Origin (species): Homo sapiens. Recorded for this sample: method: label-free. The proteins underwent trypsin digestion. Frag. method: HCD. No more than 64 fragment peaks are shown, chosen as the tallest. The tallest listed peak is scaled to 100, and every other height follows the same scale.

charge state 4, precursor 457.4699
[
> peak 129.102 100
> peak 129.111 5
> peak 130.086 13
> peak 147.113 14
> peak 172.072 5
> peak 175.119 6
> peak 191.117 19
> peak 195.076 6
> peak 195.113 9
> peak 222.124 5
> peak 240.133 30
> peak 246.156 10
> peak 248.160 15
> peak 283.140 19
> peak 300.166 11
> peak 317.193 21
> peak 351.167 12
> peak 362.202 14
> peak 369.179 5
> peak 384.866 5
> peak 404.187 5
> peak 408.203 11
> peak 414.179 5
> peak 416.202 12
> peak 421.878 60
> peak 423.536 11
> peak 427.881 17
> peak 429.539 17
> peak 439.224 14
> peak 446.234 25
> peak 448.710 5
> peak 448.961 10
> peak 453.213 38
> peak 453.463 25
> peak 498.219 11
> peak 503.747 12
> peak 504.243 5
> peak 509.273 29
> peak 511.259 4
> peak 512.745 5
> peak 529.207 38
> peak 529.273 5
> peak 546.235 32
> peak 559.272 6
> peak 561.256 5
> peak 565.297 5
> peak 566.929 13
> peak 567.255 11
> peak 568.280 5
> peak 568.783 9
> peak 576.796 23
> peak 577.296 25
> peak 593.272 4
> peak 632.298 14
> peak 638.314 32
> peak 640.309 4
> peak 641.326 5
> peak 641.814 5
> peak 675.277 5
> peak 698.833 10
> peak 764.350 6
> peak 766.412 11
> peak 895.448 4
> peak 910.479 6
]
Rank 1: KGNMDEKEEKEFNTK
Est. probability: 0.99
Could also be: n/a
Elemental formula: C76H123N21O29S
Intensity explained: 60%
Backbone bonds with an ion: 13 of 14
Organism: Homo sapiens
Order not shown by the fragments: G2-N3
Assigned peaks:
ion	m/z
y1-H2O+	129.102
y1-NH3+	130.086
y1+	147.113
internal-GN	172.072
y2+	248.160
b3-NH3+	283.140
b3+	300.166
y3+	362.202
y9+++	384.866
b4-NH3+	414.179
y10+++	427.881
y7-H2O++	439.224
prec-NH3++++	453.213
prec-NH3++++ M+1	453.463
y8-H2O++	503.747
y8-NH3++	504.243
y4+	509.273
y8++	512.745
b5-NH3+	529.207
b5+	546.235
y14+++	566.929
y9-NH3++	568.280
y9++	576.796
y9++ M+1	577.296
y5+	638.314
y10++	641.326
b6+	675.277
y11++	698.833
y12++	764.350
y6+	766.412
y7+	895.448